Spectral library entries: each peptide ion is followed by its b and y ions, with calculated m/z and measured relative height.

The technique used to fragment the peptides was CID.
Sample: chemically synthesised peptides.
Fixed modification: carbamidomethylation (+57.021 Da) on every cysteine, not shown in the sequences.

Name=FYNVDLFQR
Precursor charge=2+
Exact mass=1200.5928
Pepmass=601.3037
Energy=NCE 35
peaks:
175.119;2 (y1)
303.178;9 (y2)
311.139;23 (b2)
339.682;3 (y5^2)
425.182;24 (b3)
446.238;5 (y7^2)
450.246;36 (y3)
524.250;31 (b4)
527.769;23 (y8^2)
563.330;22 (y4)
639.277;9 (b5)
678.357;81 (y5)
752.361;17 (b6)
777.425;35 (y6)
891.468;100 (y7)
899.430;9 (b7)
1027.488;8 (b8)
1054.532;7 (y8)

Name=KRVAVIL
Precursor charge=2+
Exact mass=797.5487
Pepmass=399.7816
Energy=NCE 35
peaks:
132.102;8 (y1)
245.186;16 (y2)
277.692;3 (b5^2)
285.203;7 (b2)
334.234;100 (b6^2)
335.734;2 (y6^2)
344.254;2 (y3)
384.272;2 (b3)
455.309;5 (b4)
554.377;28 (b5)
667.461;29 (b6)
670.461;2 (y6)

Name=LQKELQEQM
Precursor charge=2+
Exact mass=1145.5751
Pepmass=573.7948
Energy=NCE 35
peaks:
242.150;45 (b2)
278.117;13 (y2)
370.245;14 (b3)
370.719;9 (b6^2)
407.159;18 (y3)
435.240;8 (b7^2)
499.287;100 (b4)
517.253;25 (y8^2)
535.218;38 (y4)
612.372;46 (b5)
648.302;10 (y5)
740.430;54 (b6)
777.345;32 (y6)
869.473;37 (b7)
905.440;79 (y7)
997.531;11 (b8)
1033.498;2 (y8)

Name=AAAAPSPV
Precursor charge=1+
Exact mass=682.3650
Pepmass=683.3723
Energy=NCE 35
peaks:
214.119;2 (b3)
215.139;28 (y2)
285.156;8 (b4)
302.171;3 (y3)
382.208;3 (b5)
399.224;100 (y4)
469.241;30 (b6)
470.261;24 (y5)
541.298;11 (y6)
566.293;2 (b7)

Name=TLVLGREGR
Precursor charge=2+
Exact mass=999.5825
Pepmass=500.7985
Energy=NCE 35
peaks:
175.119;6 (y1)
215.139;35 (b2)
232.140;55 (y2)
259.146;1 (y4^2)
287.656;3 (y5^2)
314.207;17 (b3)
344.198;7 (y6^2)
361.183;7 (y3)
385.232;7 (b7^2)
393.733;25 (y7^2)
413.743;2 (b8^2)
427.292;4 (b4)
450.275;5 (y8^2)
484.313;4 (b5)
517.284;1 (y4)
574.306;13 (y5)
640.414;7 (b6)
687.390;15 (y6)
769.457;100 (b7)
786.458;12 (y7)
826.478;9 (b8)

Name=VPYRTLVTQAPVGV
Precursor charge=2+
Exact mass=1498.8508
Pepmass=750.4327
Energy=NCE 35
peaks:
274.176;2 (y3)
371.229;51 (y4)
442.266;21 (y5)
516.293;8 (b4)
529.803;2 (b9^2)
565.322;14 (b10^2)
570.325;8 (y6)
613.848;23 (b11^2)
617.341;3 (b5)
652.372;3 (y12^2)
663.382;49 (b12^2)
671.372;35 (y7)
691.893;39 (b13^2)
700.898;25 (y13^2)
730.425;14 (b6)
770.441;7 (y8)
829.493;67 (b7)
883.525;2 (y9)
930.541;18 (b8)
984.572;3 (y10)
1058.599;36 (b9)
1129.636;100 (b10)
1140.674;2 (y11)
1226.689;3 (b11)
1303.737;1 (y12)